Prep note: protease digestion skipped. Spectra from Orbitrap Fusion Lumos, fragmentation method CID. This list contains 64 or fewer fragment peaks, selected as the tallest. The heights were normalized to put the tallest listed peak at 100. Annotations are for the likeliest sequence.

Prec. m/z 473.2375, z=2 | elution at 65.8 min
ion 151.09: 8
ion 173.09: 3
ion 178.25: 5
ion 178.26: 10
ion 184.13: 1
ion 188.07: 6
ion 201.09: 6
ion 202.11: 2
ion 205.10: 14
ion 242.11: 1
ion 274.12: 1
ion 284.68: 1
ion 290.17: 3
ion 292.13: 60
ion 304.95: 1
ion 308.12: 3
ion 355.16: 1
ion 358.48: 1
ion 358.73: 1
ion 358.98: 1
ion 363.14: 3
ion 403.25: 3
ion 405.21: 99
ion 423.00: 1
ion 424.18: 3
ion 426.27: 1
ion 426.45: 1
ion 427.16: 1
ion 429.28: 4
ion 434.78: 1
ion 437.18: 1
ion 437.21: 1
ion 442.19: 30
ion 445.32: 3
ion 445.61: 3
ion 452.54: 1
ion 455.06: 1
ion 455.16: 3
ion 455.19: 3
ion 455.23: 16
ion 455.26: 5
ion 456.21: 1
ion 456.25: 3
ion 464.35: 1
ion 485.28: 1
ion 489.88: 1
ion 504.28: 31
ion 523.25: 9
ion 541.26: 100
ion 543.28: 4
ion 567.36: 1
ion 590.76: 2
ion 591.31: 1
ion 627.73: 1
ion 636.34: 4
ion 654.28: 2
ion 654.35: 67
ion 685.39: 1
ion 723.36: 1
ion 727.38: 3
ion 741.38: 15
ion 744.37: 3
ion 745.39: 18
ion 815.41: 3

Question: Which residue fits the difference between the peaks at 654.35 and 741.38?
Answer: The spacing comes out at 87.03. That corresponds to serine (S), residue mass 87.03.

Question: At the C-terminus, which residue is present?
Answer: W, tryptophan.

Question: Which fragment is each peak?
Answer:
  205.10 y1
  292.13 y2
  405.21 y3
  504.28 y4
  591.31 y5
  745.39 y7
  201.09 b2
  355.16 b4
  442.19 b5
  541.26 b6
  654.35 b7
  741.38 b8
  274.12 y2-H2O
  727.38 y7-H2O
  424.18 b5-H2O
  523.25 b6-H2O
  636.34 b7-H2O
  723.36 b8-H2O
  173.09 a2
  242.11 internal PGS

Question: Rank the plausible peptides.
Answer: AEPGSVISW
Posterior probability: 99%
Next best: n/a

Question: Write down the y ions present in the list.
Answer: y1, y2, y3, y4, y5 and y7.